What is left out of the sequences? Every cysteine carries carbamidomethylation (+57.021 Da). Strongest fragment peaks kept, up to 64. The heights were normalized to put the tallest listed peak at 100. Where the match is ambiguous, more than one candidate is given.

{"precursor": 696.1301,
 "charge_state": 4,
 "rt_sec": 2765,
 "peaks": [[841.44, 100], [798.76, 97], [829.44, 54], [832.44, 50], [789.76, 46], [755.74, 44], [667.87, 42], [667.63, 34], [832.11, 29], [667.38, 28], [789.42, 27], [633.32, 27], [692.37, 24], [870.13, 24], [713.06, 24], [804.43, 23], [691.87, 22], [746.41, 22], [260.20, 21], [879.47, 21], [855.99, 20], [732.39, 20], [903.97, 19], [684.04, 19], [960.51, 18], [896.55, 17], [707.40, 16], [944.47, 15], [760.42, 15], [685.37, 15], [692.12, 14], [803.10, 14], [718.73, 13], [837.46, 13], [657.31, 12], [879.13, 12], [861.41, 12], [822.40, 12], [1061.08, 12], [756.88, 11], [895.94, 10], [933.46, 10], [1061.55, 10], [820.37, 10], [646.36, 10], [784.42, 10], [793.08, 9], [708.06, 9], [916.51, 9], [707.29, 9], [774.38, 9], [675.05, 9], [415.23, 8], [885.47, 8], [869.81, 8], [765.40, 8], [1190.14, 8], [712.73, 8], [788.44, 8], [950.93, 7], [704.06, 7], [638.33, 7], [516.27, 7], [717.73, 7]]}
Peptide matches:
#1 DRFCQLLWRPRPPTLLSQEQIK, probability 98%
PTMs: only the fixed ones | Molecular formula: C125H201N37O33S | Precursor mass error: +0.2 ppm | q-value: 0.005 | Organism: Homo sapiens | Residues whose order the peaks leave open: C4-Q5, W8-R9, P10-L15
Ions assigned: y2 260.20; b9++ 638.33; b15+++ 646.36; y21++++ 667.38; y21++++ M+1 667.63; y21++++ M+2 667.87; b16+++ 684.04; parent-NH3++++ 691.87; parent-NH3++++ M+1 692.12; parent-NH3++++ M+2 692.37; b5 707.29; b17+++ 713.06; y6 732.39; b18+++ 755.74; y19+++ 788.44; b19+++ 798.76; b12-H2O++ 804.43; b6 820.37; y20+++ 837.46; b20+++ 841.44; b21+++ 879.13; b14-NH3++ 903.97; y15-NH3++ 916.51; b7 933.46; b15-NH3++ 960.51

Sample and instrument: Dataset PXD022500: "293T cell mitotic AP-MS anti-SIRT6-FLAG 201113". Sample organism: Homo sapiens. Conditions of this sample: strain: HEK293T; material: cells; treatment: paclitaxel (mitotic arrest); time: mitosis; medium: DMEM with 10% fetal bovine serum; extract: anti-FLAG immunoprecipitation, in-gel digest. The proteins underwent trypsin digestion. Precursors were fragmented using HCD; instrument: Q Exactive HF.